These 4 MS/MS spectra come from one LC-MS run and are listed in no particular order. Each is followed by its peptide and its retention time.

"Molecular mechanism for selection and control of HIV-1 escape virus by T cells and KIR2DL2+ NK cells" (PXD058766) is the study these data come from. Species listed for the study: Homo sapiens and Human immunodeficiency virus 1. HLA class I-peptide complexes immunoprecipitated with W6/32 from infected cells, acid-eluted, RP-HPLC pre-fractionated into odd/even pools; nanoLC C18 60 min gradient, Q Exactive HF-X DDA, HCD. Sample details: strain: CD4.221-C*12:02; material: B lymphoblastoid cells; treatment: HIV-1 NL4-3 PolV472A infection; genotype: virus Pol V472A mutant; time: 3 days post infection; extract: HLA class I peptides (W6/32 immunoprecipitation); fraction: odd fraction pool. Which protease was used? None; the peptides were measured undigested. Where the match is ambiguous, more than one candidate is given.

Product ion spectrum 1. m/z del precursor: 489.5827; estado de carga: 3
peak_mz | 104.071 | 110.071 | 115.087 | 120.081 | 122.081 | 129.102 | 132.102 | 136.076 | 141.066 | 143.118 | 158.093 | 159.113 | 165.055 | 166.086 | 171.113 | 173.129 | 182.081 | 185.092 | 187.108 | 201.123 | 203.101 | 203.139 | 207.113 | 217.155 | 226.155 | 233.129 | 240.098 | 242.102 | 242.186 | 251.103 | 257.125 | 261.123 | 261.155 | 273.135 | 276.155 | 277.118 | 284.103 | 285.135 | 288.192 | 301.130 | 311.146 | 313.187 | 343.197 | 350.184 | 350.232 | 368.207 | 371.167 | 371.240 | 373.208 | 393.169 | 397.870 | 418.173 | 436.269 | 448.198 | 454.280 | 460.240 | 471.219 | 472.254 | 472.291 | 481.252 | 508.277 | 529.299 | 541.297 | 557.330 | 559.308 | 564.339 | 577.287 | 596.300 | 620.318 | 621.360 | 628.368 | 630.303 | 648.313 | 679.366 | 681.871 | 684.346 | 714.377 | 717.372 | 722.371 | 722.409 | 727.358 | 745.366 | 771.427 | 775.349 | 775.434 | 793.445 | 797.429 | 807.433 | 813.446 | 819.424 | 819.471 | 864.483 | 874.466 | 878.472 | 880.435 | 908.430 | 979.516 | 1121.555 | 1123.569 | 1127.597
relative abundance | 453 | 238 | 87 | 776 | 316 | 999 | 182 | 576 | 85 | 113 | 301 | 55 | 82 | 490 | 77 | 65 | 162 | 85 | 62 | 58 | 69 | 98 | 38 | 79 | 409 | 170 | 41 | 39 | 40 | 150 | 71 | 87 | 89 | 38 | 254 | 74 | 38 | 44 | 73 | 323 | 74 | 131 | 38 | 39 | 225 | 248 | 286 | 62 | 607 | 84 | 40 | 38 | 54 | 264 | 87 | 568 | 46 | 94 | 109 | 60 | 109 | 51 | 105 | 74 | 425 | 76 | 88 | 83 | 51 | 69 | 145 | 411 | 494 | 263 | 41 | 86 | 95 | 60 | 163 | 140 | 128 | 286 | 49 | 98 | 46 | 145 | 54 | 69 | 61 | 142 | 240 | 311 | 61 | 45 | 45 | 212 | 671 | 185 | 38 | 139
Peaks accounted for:
m/z 276.155: y2 +KE
m/z 373.208: y3 +P
m/z 187.108: y3(2+)
m/z 460.240: y4 +S
m/z 559.308: y5 +V
m/z 722.371: y6 +Y
m/z 819.424: y7 +P
m/z 301.130: b2 +YH
m/z 448.198: b3 +F
m/z 648.313: b5 +LS
m/z 745.366: b6 +P
m/z 908.430: b7 +Y
m/z 596.300: b10(2+) +VSP
m/z 541.297: y5-H2O
m/z 630.303: b5-H2O
m/z 727.358: b6-H2O
m/z 273.135: a2
m/z 620.318: a5
m/z 717.372: a6
m/z 880.435: a7
m/z 313.187: SPK internal
m/z 110.071: Imm-H
m/z 120.081: Imm-F
m/z 136.076: Imm-Y
What it could be:
1. YHFLSPYVSPKE: firm
Probable co-eluting peptide: NAATIKDVF, charge 2, m/z 489.77; its peaks: y1 166.086, b3 257.125, y4 508.277, y5 621.360, b7 714.377, y6 722.409, y7 793.445, b8 813.446, y8 864.483
Elution time: 49.9 minutes

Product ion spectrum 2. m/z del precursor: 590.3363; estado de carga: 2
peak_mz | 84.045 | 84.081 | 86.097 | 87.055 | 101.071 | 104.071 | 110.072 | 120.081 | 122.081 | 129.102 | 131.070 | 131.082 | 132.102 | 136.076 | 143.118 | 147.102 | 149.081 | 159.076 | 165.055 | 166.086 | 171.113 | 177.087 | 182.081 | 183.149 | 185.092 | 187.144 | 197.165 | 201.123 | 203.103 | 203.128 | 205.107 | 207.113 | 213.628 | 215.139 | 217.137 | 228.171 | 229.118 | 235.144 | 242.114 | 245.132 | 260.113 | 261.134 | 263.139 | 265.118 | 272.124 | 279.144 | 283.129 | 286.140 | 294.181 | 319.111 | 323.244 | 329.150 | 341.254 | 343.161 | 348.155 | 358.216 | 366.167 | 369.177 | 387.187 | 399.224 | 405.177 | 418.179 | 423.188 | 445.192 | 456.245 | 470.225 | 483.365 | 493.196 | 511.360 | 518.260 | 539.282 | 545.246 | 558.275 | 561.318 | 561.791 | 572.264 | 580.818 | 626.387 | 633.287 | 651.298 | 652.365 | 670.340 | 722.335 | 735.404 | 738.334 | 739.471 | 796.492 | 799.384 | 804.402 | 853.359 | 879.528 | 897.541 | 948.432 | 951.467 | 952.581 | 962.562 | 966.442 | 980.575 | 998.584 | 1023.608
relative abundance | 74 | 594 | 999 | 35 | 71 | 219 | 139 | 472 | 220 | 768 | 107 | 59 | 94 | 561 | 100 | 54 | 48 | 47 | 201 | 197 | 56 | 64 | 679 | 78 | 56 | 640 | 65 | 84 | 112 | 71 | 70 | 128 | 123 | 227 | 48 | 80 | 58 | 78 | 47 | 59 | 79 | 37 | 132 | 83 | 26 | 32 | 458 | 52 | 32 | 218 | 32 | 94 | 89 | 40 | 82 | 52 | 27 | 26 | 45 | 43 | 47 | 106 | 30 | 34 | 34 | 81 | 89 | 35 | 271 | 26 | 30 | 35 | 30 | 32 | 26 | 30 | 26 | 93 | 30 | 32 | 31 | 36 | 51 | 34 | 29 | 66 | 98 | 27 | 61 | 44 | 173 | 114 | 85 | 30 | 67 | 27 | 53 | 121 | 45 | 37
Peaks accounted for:
m/z 182.081: y1 +Y
m/z 283.129: y2 +T
m/z 228.171: b2 +KV
m/z 341.254: b3 +I
m/z 511.360: b5 +GI
m/z 626.387: b6 +D
m/z 739.471: b7 +L
m/z 796.492: b8 +G
m/z 897.541: b9 +T
m/z 998.584: b10 +T
m/z 265.118: y2-H2O
m/z 366.167: y3-H2O
m/z 423.188: y4-H2O
m/z 651.298: y6-H2O
m/z 323.244: b3-H2O
m/z 879.528: b9-H2O
m/z 980.575: b10-H2O
m/z 483.365: a5
m/z 286.140: GID internal
m/z 387.187: DLGT internal
m/z 399.224: IGID internal
m/z 84.081: Imm-K-NH3
m/z 86.097: Imm-L/I
m/z 136.076: Imm-Y
What it could be:
1. KVIGIDLGTTY: firm
Elution time: 60.0 minutes

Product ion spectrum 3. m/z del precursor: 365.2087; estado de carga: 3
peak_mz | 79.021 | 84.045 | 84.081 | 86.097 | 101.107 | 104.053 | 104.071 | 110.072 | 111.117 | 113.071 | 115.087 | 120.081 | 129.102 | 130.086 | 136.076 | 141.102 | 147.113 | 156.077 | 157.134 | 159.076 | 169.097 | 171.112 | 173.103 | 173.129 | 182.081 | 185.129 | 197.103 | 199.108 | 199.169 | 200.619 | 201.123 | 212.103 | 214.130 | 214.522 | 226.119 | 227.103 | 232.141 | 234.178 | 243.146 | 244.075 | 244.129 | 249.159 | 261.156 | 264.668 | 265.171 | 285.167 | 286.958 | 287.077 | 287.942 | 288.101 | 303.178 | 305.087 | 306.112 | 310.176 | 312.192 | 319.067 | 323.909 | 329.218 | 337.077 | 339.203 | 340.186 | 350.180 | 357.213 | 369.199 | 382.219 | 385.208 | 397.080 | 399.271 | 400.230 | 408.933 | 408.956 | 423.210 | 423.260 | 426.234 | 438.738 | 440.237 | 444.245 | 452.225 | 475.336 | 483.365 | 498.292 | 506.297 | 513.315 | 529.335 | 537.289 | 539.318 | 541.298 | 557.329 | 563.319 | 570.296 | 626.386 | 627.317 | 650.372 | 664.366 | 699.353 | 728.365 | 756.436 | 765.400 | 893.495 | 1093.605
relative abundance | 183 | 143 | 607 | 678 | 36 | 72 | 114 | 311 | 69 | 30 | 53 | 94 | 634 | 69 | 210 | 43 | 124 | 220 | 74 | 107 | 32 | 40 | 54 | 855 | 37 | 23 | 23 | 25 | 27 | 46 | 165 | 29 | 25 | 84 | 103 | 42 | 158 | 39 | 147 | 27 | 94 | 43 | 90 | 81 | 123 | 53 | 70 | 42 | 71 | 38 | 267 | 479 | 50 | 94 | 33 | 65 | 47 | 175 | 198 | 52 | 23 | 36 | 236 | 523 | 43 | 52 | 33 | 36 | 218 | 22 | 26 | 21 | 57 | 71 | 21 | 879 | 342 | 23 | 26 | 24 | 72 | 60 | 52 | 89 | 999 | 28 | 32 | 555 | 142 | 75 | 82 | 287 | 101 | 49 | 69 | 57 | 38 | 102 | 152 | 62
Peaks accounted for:
m/z 156.077: y1 +H
m/z 369.199: y3 +GR
m/z 440.237: y4 +A
m/z 537.289: y5 +P
m/z 650.372: y6 +L
m/z 765.400: y7 +D
m/z 893.495: y8 +K
m/z 201.123: b2 +SI
m/z 329.218: b3 +K
m/z 444.245: b4 +D
m/z 557.329: b5 +L
m/z 423.210: y4-NH3
m/z 438.738: y8-NH3(2+)
m/z 312.192: b3-NH3
m/z 426.234: b4-H2O
m/z 539.318: b5-H2O
m/z 173.129: a2
m/z 529.335: a5
m/z 1093.605: precursor
m/z 141.102: PA-CO internal
m/z 169.097: PA internal
m/z 214.130: GR internal
m/z 226.119: PAG internal
m/z 244.129: KD internal
m/z 285.167: AGR internal
m/z 339.203: LPAG internal
m/z 357.213: IKD internal
m/z 382.219: PAGR internal
m/z 84.081: Imm-K-NH3
m/z 86.097: Imm-L/I
m/z 101.107: Imm-K
m/z 110.072: Imm-H
What it could be:
1. SIKDLPAGRH: firm
Elution time: 28.3 minutes

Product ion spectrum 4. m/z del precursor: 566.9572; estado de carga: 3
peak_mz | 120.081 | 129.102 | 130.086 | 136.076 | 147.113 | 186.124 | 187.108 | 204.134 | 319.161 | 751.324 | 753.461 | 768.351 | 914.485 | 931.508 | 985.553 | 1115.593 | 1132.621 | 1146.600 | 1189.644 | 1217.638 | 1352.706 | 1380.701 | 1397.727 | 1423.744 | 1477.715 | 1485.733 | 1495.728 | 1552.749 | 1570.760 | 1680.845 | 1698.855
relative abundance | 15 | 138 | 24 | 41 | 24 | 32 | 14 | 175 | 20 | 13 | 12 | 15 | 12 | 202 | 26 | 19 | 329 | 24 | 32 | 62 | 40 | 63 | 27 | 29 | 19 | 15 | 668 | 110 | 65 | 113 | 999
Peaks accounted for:
m/z 147.113: y1 +K
m/z 204.134: y2 +G
m/z 319.161: y3 +D
m/z 768.351: y7
m/z 1485.733: y13
m/z 931.508: b8
m/z 1146.600: b10 +QS
m/z 1217.638: b11 +A
m/z 1380.701: b12 +Y
m/z 1495.728: b13 +D
m/z 1552.749: b14 +G
m/z 129.102: y1-H2O
m/z 130.086: y1-NH3
m/z 186.124: y2-H2O
m/z 187.108: y2-NH3
m/z 751.324: y7-NH3
m/z 914.485: b8-NH3
m/z 1477.715: b13-H2O
m/z 1189.644: a11
m/z 1352.706: a12
m/z 1698.855: precursor
m/z 136.076: Imm-Y
What it could be:
1. GRLLRGYDQSAYDGK: firm
Elution time: 36.0 minutes